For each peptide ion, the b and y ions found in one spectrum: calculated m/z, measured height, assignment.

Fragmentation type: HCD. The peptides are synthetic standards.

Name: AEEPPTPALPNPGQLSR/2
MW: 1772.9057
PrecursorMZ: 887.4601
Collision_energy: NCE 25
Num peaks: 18
201.087 3 b2
262.151 1 y2
330.130 1 b3
375.235 1 y3
427.182 1 b4
575.322 2 y11++
625.283 7 b6
657.368 4 y6
722.899 100 y14++
787.420 3 y15++
793.373 1 b8
868.464 16 y8
906.457 7 b9
981.548 3 y9
1117.552 1 b11
1149.637 16 y11
1347.738 5 y13
1444.791 2 y14

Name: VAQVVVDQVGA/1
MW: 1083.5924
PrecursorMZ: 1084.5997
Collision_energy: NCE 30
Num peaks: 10
147.076 1 y2
171.113 5 b2
246.145 2 y3
299.171 76 b3
398.240 100 b4
497.308 83 b5
596.377 25 b6
711.404 15 b7
839.462 27 b8
938.531 9 b9

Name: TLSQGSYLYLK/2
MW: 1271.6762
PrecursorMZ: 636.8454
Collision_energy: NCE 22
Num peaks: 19
147.113 5 y1
215.139 61 b2
260.197 7 y2
302.171 10 b3
423.260 8 y3
430.230 4 b4
486.263 4 y8++
487.251 2 b5
529.779 38 y9++
536.344 3 y4
586.322 6 y10++
699.408 3 y5
786.440 6 y6
843.461 41 y7
850.430 2 b8
971.520 15 y8
1013.494 2 b9
1058.552 100 y9
1126.578 1 b10

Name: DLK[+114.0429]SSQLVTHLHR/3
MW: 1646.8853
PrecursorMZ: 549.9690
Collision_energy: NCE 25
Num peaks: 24
175.119 4 y1
229.118 7 b2
281.664 1 y4++
312.178 3 y2
332.188 4 y5++
381.722 2 y6++
425.262 4 y3
438.264 2 y7++
471.256 30 b3
493.269 2 b8++
502.293 3 y8++
545.809 15 y9++
558.288 3 b4
562.321 5 y4
589.325 100 y10++
612.323 1 b10++
663.369 12 y5
710.394 58 y11++
737.394 2 b12++
762.437 5 y6
773.379 2 b6
875.521 2 y7
886.463 3 b7
985.531 1 b8

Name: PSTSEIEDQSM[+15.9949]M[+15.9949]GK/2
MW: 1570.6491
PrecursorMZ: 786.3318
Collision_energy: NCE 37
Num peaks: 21
147.113 11 y1
185.092 100 b2
204.134 34 y2
286.140 34 b3
351.170 53 y3
373.172 16 b4
498.205 20 y4
502.214 72 b5
585.237 34 y5
615.298 17 b6
713.296 17 y6
744.341 8 b7
828.323 31 y7
859.368 10 b8
957.365 41 y8
1070.449 22 y9
1074.459 2 b10
1199.492 4 y10
1286.524 11 y11
1387.572 6 y12
1474.604 2 y13

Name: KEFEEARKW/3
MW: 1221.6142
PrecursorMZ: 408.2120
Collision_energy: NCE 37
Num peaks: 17
205.097 16 y1
258.145 7 b2
280.669 18 y4++
333.192 14 y2
345.190 6 y5++
405.213 7 b3
409.711 7 y6++
445.722 6 b7++
483.246 13 y7++
489.293 20 y3
534.256 2 b4
547.767 2 y8++
560.330 82 y4
689.373 92 y5
818.416 100 y6
890.437 20 b7
965.484 13 y7

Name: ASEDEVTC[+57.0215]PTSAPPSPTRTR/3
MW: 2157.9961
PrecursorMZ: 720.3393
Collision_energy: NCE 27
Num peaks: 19
159.076 9 b2
288.119 2 b3
403.146 8 b4
456.257 12 y8++
491.775 2 y9++
532.189 9 b5
535.291 2 y10++
631.257 6 b6
634.341 39 y12++
714.357 34 y13++
732.305 2 b7
764.880 100 y14++
814.415 45 y15++
878.936 22 y16++
892.335 1 b8
936.449 38 y17++
992.949 3 b19++
1000.971 16 y18++
1044.487 3 y19++

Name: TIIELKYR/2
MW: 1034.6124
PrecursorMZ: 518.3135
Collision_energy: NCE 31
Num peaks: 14
175.119 10 y1
215.139 46 b2
290.184 2 y4++
328.223 5 b3
338.182 7 y2
354.706 2 y5++
411.248 57 y6++
457.266 5 b4
466.277 12 y3
467.790 9 y7++
579.361 25 y4
708.404 47 y5
821.488 100 y6
934.572 2 y7

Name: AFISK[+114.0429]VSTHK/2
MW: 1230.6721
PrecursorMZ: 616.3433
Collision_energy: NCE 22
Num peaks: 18
147.113 21 y1
219.113 53 b2
284.172 7 y2
332.197 24 b3
385.219 9 y3
450.749 37 y7++
472.251 39 y4
507.291 100 y8++
571.320 41 y5
580.825 19 y9++
661.367 16 b5
760.435 23 b6
813.458 28 y6
847.467 9 b7
900.490 98 y7
948.515 11 b8
1013.574 43 y8
1085.574 21 b9

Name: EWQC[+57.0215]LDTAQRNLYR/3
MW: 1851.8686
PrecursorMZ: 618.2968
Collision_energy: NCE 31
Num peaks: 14
175.119 7 y1
316.129 3 b2
338.182 1 y2
361.209 2 y5++
425.238 3 y6++
444.188 1 b3
460.757 5 y7++
511.281 40 y8++
565.309 2 y4
568.794 44 y9++
625.336 44 y10++
705.351 100 y11++
769.381 54 y12++
862.420 1 y13++

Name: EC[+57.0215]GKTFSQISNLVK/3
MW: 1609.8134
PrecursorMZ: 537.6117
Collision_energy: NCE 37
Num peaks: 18
147.113 48 y1
246.181 39 y2
290.081 9 b2
359.265 15 y3
405.676 1 b7++
473.308 15 y4
475.197 1 b4
560.340 100 y5
576.245 3 b5
661.377 5 y12++
673.424 45 y6
723.313 2 b6
801.483 7 y7
810.345 2 b7
888.515 11 y8
938.404 2 b8
1035.583 5 y9
1136.631 5 y10

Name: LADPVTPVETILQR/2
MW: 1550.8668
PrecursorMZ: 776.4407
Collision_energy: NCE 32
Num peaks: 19
175.119 4 y1
185.128 5 b2
300.155 10 b3
303.178 2 y2
397.208 4 b4
416.262 3 y3
478.282 7 y8++
496.277 5 b5
528.806 9 y9++
597.324 7 b6
626.867 8 y11++
630.393 7 y5
759.436 7 y6
858.504 4 y7
955.557 100 y8
1056.605 37 y9
1155.673 7 y10
1252.726 15 y11
1367.753 3 y12

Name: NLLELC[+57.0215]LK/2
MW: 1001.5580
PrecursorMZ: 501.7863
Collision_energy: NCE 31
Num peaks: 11
147.113 7 y1
228.134 34 b2
260.197 12 y2
341.218 15 b3
388.223 1 y6++
420.228 26 y3
470.261 2 b4
533.312 29 y4
662.354 50 y5
775.438 100 y6
888.522 4 y7

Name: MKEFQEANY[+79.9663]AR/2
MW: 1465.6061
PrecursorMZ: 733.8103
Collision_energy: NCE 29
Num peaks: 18
175.119 16 y1
246.156 4 y2
260.143 47 b2
389.185 49 b3
489.186 10 y3
536.254 14 b4
603.229 23 y4
664.312 10 b5
668.290 67 y10++
674.266 57 y5
793.355 9 b6
803.308 49 y6
864.392 7 b7
931.367 6 y7
978.435 3 b8
1078.435 100 y8
1207.478 90 y9
1335.573 3 y10